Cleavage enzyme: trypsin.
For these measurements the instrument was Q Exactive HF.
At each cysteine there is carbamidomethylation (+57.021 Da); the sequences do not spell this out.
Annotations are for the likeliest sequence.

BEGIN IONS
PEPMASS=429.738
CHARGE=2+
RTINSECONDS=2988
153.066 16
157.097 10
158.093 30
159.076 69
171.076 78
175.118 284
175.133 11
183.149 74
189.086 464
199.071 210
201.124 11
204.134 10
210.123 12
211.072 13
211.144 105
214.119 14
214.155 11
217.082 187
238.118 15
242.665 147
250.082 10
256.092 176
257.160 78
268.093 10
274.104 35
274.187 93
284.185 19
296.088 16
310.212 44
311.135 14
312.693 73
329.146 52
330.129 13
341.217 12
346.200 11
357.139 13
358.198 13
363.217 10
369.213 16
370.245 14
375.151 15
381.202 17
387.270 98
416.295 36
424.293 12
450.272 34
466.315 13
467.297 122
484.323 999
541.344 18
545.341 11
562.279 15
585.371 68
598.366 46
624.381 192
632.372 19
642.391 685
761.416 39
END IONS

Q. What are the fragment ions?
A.
ion	m/z
y1 +R	175.118
y2 +V	274.187
y3 +L	387.270
y4 +P	484.323
y4(2+)	242.665
y5 +T	585.371
y6 +G	642.391
b2 +DT	217.082
b3 +G	274.104
b4 +T	375.151
y1-NH3	158.093
y2-NH3	257.160
y3-NH3	370.245
y4-H2O	466.315
y4-NH3	467.297
y5-H2O(2+)	284.185
y6-H2O	624.381
y6-H2O(2+)	312.693
y7-H2O(2+)	363.217
b2-H2O	199.071
b3-H2O	256.092
b4-H2O	357.139
a2	189.086
internal TG	159.076
internal PL-CO	183.149
internal PL	211.144
internal PLV	310.212
internal GTPL	369.213

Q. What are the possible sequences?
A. {"DTGTPLVR": "99%"}

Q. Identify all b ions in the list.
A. b2, b3 and b4.